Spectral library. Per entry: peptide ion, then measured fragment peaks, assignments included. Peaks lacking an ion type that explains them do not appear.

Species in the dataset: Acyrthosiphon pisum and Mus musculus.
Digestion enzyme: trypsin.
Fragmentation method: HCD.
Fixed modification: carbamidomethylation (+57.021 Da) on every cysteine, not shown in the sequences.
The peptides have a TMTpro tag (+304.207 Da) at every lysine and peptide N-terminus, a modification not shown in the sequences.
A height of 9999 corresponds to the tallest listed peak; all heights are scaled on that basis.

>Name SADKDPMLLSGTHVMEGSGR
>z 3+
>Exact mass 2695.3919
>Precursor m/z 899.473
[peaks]
mz[110.071]=1693 = Imm-H
mz[175.119]=1072 = y1+
mz[229.101]=239 = int. PM
mz[232.141]=271 = y2+
mz[305.215]=914 = intact tag
mz[342.185]=251 = int. PML
mz[376.194]=2066 = y4+
mz[392.247]=748 = b1+
mz[463.283]=422 = b2+
mz[505.237]=554 = y5+
mz[505.810]=340 = b4++
mz[548.338]=537 = int. DK
mz[563.324]=9520 = b5++
mz[578.311]=2262 = b3+
mz[611.851]=353 = b6++
mz[636.277]=1918 = y6+
mz[677.371]=2148 = b7++
mz[733.912]=1946 = b8++
mz[735.345]=1272 = y7+
mz[786.386]=429 = y15++
mz[790.454]=855 = b9++
mz[833.970]=296 = b10++
mz[872.403]=1204 = y8+
mz[893.470]=430 = precursor-H2O+++
mz[893.802]=950 = precursor-NH3+++
mz[903.996]=291 = b12-H2O++
mz[913.006]=456 = b12++
mz[973.454]=539 = y9+
mz[981.536]=299 = b13++
mz[1030.474]=1696 = y10+
mz[1060.052]=812 = y17++
mz[1060.554]=1191 = y17++ M+1
mz[1100.483]=275 = y11-NH3+
mz[1117.505]=3560 = y11+
mz[1125.641]=1131 = b5+
mz[1230.591]=2620 = y12+
mz[1253.135]=267 = b19-NH3++
mz[1261.646]=321 = b19++
mz[1343.674]=1512 = y13+
mz[1474.718]=340 = y14+
mz[1553.760]=591 = y15-H2O+
mz[1554.750]=891 = y15-NH3+
mz[1571.768]=9999 = y15+
mz[1686.792]=500 = y16+
How sure: 99%

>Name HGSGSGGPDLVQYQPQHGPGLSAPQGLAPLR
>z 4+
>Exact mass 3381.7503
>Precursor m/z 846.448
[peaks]
mz[110.071]=3672 = Imm-H
mz[136.076]=1510 = Imm-Y
mz[175.119]=1416 = y1+
mz[254.150]=568 = int. LSA-H2O
mz[270.109]=704 = int. GPD
mz[272.161]=671 = int. LSA
mz[305.215]=979 = intact tag
mz[363.178]=567 = int. PQH
mz[383.193]=579 = int. GPDL
mz[385.200]=716 = b6-H2O++
mz[385.257]=865 = y3+
mz[394.205]=703 = b6++
mz[422.716]=1900 = b7++
mz[426.259]=799 = y8++
mz[442.274]=1391 = b1+
mz[499.295]=547 = b2+
mz[519.750]=832 = b9-H2O++
mz[528.755]=9999 = b9++
mz[585.298]=2783 = b10++
mz[626.399]=1394 = y6+
mz[634.832]=766 = b11++
mz[643.349]=707 = b4+
mz[698.862]=579 = b12++
mz[730.381]=824 = b5+
mz[735.913]=1105 = y15++
mz[736.413]=1340 = y15++ M+1
mz[754.457]=649 = y7+
mz[787.401]=1057 = b6+
mz[844.424]=2481 = b7+
mz[848.468]=1932 = y17++
mz[848.970]=2280 = y17++ M+1
mz[851.510]=3506 = y8+
mz[903.991]=784 = y18-NH3++
mz[904.487]=1224 = y18-NH3++ M+1
mz[922.548]=608 = y9+
mz[1009.581]=1134 = y10+
mz[1049.553]=1286 = y20-NH3++
mz[1056.503]=1357 = b9+
mz[1169.585]=708 = b10+
mz[1268.661]=548 = b11+
mz[1276.740]=1732 = y13+
mz[1277.741]=1828 = y13+ M+1
mz[1333.760]=2986 = y14+
mz[1334.763]=3088 = y14+ M+1
mz[1695.928]=875 = y17+
mz[1696.935]=1119 = y17+ M+1
How sure: 99%

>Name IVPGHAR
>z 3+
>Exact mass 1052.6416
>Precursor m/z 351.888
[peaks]
mz[110.071]=3371 = Imm-H
mz[112.087]=239 = Imm-R-NH3
mz[155.082]=377 = int. PG
mz[158.092]=215 = y1-NH3+
mz[175.119]=2929 = y1+
mz[192.111]=1329 = y3++
mz[195.088]=886 = int. GH
mz[209.103]=434 = int. HA
mz[220.622]=482 = y4++
mz[246.156]=1202 = y2+
mz[266.125]=325 = int. GHA
mz[269.149]=2330 = y5++
mz[292.141]=689 = int. PGH
mz[305.215]=3376 = intact tag
mz[363.178]=482 = int. PGHA
mz[366.189]=442 = y3-NH3+
mz[383.215]=884 = y3+
mz[390.304]=3816 = a1+
mz[418.299]=9999 = b1+
mz[423.211]=603 = y4-NH3+
mz[440.237]=3789 = y4+
mz[489.372]=394 = a2+
mz[517.367]=2049 = b2+
mz[520.262]=735 = y5-NH3+
mz[537.289]=6699 = y5+
mz[636.358]=406 = y6+
How sure: 99%

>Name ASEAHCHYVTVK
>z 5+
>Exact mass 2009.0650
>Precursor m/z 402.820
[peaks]
mz[110.071]=2398 = Imm-H
mz[136.076]=9999 = Imm-Y
mz[173.128]=318 = int. VT-CO
mz[201.123]=362 = int. VT
mz[226.164]=202 = y1++
mz[270.100]=218 = int. HC-CO
mz[298.097]=536 = int. HC
mz[305.214]=2728 = intact tag
mz[366.509]=929 = b7+++
mz[400.715]=564 = b5++
mz[420.862]=703 = b8+++
mz[451.320]=8822 = y1+
mz[453.886]=186 = b9+++
mz[461.161]=192 = int. CHY
mz[463.283]=320 = b2+
mz[480.730]=1475 = b6++
mz[540.255]=217 = b7-H2O++
mz[549.259]=7943 = b7++
mz[550.388]=429 = y2+
mz[564.332]=139 = a3+
mz[592.326]=893 = b3+
mz[630.791]=2591 = b8++
mz[651.433]=153 = y3+
mz[663.363]=641 = b4+
mz[680.325]=447 = b9++
mz[721.844]=226 = b10-H2O++
mz[772.428]=160 = a5+
mz[800.422]=663 = b5+
mz[932.457]=173 = a6+
mz[960.453]=937 = b6+
How sure: 99%